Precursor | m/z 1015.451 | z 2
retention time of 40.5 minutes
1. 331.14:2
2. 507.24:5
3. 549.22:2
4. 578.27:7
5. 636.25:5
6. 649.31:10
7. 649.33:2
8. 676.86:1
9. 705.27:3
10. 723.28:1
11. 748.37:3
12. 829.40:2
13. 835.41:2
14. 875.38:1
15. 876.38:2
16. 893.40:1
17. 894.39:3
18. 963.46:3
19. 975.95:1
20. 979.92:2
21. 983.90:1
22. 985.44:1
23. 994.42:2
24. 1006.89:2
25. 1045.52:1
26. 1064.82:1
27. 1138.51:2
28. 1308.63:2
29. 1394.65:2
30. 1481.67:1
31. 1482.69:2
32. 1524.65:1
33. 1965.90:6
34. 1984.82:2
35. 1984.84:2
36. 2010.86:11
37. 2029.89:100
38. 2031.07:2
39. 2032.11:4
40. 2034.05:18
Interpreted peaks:
| m/z | ion |
|---|---|
| 331.14 | b3 |
| 507.24 | y4 |
| 549.22 | b5 |
| 578.27 | y5 |
| 636.25 | b6 |
| 649.31 | y6 |
| 705.27 | b7-H2O |
| 723.28 | b7 |
| 748.37 | y7 |
| 835.41 | y8 |
| 875.38 | b9-H2O |
| 893.40 | b9 |
| 963.46 | y9 |
| 1394.65 | y13 |
| 1481.67 | y14 |
| 2029.89 | precursor |
Putative peptide: C(+71.04)GVM(+15.99)ASSGLC(+71.04)QSVAASC(+71.04)AR (confidence 0.99)
Formula: C78H136N26O29S4; Bonds covered: 11 of 18; Species: Homo sapiens

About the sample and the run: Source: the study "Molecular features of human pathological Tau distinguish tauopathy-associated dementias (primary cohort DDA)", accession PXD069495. The analysed material came from Homo sapiens. Experimental condition: material: cerebral cortex; clinical group: chronic traumatic encephalopathy; extract: sarkosyl-insoluble fraction. The protease used was trypsin. Acquired on timsTOF Pro.